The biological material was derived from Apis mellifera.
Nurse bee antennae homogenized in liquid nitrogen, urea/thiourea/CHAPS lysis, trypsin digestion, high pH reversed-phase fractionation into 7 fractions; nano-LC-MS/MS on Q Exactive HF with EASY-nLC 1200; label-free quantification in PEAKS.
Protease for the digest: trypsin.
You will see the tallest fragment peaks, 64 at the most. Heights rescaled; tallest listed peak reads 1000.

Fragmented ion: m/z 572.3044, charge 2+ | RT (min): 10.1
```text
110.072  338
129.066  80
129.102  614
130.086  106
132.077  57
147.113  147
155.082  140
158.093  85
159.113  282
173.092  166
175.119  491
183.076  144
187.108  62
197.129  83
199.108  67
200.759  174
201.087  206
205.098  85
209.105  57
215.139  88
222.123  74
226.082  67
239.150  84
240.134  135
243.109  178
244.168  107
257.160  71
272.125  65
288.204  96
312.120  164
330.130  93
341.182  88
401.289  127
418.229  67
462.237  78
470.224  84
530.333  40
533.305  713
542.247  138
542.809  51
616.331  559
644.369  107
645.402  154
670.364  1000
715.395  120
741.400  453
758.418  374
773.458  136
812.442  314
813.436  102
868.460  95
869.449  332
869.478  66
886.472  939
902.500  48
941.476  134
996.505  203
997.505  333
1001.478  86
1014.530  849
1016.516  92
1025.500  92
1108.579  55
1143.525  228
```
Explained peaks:
* 129.102 = y1-H2O
* 130.086 = y1-NH3
* 147.113 = y1
* 159.113 = a2
* 187.108 = b2
* 418.229 = y4
* 616.331 = y6
* 715.395 = y7
* 868.460 = b9
* 997.505 = b10
Possible sequences:
- SVNQVPTAAEK	90%
Mods: none
Molecular formula: C48H82N14O18
Precursor mass error: +1.0 ppm
Share of listed intensity explained: 19%
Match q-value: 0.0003
Protein: Fasciclin-1 isoform X5 (LOC411344, A0A7M7MN20)
Residues: 416-426
Protein's organism: Apis mellifera
Residues whose order the peaks leave open: S1-V2, N3-Q4, P6-T7
Likely interfering peptide: KQQNNELLR [z=2] - y1 175.119, b2 257.160, y2 288.204, y3 401.289, y4 530.333, y5 644.369, y6 758.418, y7 886.472, y8 1014.530